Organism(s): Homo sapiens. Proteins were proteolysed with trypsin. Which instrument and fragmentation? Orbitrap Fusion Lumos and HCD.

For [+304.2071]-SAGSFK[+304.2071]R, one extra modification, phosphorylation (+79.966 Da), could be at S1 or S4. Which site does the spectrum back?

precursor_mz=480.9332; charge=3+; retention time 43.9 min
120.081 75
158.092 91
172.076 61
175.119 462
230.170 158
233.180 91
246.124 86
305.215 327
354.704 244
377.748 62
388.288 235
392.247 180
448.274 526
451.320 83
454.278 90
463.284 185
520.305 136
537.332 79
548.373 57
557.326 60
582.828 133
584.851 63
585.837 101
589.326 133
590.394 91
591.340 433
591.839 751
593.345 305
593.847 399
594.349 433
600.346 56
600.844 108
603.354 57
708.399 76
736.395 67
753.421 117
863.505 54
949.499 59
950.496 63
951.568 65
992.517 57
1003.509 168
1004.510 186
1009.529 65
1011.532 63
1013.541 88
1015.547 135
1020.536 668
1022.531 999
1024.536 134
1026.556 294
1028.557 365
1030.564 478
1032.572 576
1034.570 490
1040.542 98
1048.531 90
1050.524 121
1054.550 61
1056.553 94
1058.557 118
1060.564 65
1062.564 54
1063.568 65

The modification lies on S4, hence [+304.2071]-SAGS[+79.9663]FK[+304.2071]R. Checked against b1 at 392.247, b2 at 463.284 and b3 at 520.305: S4 fits, no fit for S1.

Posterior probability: 99%
Assignments: 120.081 -> imm(F), 158.092 -> y1-17, 175.119 -> y1, 305.215 -> intact tag, 377.748 -> y3^2, 392.247 -> b1, 448.274 -> p-98^3, 463.284 -> b2, 520.305 -> b3, 584.851 -> b6-98^2, 589.326 -> b4-98, 590.394 -> y2-17, 736.395 -> b5-98, 951.568 -> y6-98